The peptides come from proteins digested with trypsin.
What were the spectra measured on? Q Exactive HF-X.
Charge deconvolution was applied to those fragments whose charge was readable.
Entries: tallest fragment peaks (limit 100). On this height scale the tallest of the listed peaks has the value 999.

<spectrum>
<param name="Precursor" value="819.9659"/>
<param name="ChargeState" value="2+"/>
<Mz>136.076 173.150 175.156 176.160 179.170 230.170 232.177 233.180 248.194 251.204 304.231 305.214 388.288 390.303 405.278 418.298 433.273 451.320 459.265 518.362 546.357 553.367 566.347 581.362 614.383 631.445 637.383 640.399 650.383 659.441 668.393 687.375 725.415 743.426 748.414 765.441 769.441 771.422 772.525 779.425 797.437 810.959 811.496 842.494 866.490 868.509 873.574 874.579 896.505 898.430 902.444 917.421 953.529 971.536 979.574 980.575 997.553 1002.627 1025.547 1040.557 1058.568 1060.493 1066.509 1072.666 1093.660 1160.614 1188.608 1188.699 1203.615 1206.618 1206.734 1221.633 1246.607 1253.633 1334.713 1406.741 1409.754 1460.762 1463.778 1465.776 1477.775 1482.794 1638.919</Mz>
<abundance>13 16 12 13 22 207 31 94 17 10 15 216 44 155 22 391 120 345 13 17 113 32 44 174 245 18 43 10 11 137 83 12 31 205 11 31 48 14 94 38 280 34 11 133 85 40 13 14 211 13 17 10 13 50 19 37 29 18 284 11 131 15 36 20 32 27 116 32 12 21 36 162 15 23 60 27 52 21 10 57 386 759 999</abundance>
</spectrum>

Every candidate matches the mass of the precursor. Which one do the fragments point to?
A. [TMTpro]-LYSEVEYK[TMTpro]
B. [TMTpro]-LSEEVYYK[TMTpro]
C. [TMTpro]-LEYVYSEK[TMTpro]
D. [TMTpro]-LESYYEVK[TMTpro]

Pick A, [TMTpro]-LYSEVEYK[TMTpro]. Match counts for b and y ions: 14 for A, 6 for B, 4 for C and 6 for D.

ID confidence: 99%
Assigned peaks:
Imm-Y: 136.08
whole tag: 305.21
a1: 390.30
b1: 418.30
y1: 451.32
a2: 553.37
b2: 581.36
y2: 614.38
a3: 640.40
b3-H2O: 650.38
b3: 668.39
y3-H2O: 725.42
y3: 743.43
a4: 769.44
b4-H2O: 779.43
b4: 797.44
parent-H2O 2+: 810.96
y4: 842.49
a5: 868.51
b5: 896.51
y5-H2O: 953.53
y5: 971.54
a6: 997.55
b6: 1025.55
y6-H2O: 1040.56
y6: 1058.57
a7: 1160.61
b7: 1188.61
y7-H2O: 1203.62
y7: 1221.63
parent: 1638.92